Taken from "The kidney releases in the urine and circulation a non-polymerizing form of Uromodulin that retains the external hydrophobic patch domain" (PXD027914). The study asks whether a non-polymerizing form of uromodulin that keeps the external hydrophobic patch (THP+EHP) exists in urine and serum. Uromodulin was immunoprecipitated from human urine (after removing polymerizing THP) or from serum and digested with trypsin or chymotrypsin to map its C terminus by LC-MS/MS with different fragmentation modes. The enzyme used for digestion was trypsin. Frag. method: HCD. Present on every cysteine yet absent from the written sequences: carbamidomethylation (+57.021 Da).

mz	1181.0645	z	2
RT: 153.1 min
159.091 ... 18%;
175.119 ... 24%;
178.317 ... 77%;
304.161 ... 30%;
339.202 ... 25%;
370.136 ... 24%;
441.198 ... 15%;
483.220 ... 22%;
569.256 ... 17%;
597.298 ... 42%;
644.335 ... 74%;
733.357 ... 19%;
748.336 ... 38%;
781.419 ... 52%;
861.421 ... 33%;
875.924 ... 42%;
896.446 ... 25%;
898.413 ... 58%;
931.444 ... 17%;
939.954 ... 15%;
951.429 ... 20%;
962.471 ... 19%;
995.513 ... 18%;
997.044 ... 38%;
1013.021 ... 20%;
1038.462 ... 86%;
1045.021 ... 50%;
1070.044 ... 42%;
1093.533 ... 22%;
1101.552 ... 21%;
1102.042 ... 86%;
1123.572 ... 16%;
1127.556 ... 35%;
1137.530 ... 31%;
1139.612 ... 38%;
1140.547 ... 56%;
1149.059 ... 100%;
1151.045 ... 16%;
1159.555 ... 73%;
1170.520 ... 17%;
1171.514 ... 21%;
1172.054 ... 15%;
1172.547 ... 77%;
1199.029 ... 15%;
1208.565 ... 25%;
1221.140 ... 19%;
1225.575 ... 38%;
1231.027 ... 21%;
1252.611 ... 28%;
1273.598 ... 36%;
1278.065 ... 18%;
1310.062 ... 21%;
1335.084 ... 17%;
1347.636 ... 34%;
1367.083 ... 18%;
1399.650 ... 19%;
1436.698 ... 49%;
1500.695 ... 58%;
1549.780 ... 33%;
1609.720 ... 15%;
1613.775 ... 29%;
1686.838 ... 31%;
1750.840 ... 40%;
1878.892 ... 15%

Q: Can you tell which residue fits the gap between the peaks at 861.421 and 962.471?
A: The gap comes to 101.050. The residue that fits is threonine (T), residue mass 101.048.

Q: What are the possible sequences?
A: (carb)-DNPIQHLTM(ox)EQVDAIFSSTR
Reliability: probable, 85%

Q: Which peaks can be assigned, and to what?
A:
mz,ion
175.119,y1
597.298,y5
781.419,y7
896.446,y8
995.513,y9
1123.572,y10
1252.611,y11
1399.650,y12
1500.695,y13
1613.775,y14
1750.840,y15
875.924,y15^2
1878.892,y16
939.954,y16^2
1045.021,y18^2
1102.042,y19^2
370.136,b3
483.220,b4
748.336,b6
861.421,b7
962.471,b8
1436.698,y13-CH4SO
1549.780,y14-CH4SO
1686.838,y15-CH4SO
931.444,y16-NH3^2
1013.021,y18-CH4SO^2
1070.044,y19-CH4SO^2
1093.533,y19-NH3^2
1149.059,p-CH4SO^2
1172.054,p-H2O^2
1172.547,p-NH3^2
339.202,internal-PIQ

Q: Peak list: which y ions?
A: y1, y5, y7, y8, y9, y10, y11, y12, y13, y14, y15, y16, y18 and y19.

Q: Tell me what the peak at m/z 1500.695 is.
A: The ion y13 accounts for m/z 1500.695: the last 13 residues (TMEQVDAIFSSTR), charge 1+.

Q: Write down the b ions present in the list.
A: b3, b4, b6, b7 and b8.